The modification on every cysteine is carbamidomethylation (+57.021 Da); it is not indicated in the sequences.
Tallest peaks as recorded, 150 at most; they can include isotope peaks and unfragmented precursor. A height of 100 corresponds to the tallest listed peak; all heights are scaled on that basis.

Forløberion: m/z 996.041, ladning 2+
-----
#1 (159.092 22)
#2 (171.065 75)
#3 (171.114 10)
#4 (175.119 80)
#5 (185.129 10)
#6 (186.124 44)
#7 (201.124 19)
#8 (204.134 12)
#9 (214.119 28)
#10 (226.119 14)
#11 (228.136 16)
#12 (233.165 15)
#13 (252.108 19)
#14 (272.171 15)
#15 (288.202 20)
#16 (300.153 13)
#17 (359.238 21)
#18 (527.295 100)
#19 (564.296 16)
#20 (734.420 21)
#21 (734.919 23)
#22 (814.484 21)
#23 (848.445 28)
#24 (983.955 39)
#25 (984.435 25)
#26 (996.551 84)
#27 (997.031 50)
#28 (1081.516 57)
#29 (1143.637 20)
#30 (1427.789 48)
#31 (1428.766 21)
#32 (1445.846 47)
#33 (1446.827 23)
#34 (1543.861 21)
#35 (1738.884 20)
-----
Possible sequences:
1. NVVHNGNITLDQVIDIAR | fairly high, 90%
Mods: none | Molecular formula: C85H143N27O28 | Explained intensity: 28% | Bond coverage: 6 of 17 | From protein: RL12, ribosomal protein 11 60S large ribosomal subunit (RL12, B8BTS3) | Residues: 96-113 | Measured neutral mass: 1990.067 Da | Stretches of unproven order: N1-V2, V3-N5, G6-I8, T9-D11, Q12-D15, I16-A17
Annotated peaks: y1 at 175.119; a2 at 186.124; b2 at 214.119; y3 at 359.238; b5 at 564.296; y7 at 814.484; b8 at 848.445; y10 at 1143.637; y13 at 1427.789

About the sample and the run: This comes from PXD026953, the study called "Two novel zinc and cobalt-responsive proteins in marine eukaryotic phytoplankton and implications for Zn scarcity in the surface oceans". The sample: organism: Thalassiosira pseudonana; strain: CCMP1335; material: whole cells; treatment: cobalt added (no zinc); time: log phase; medium: EDTA-buffered trace metal seawater medium. The digest was prepared with trypsin. Spectrometer: Q Exactive.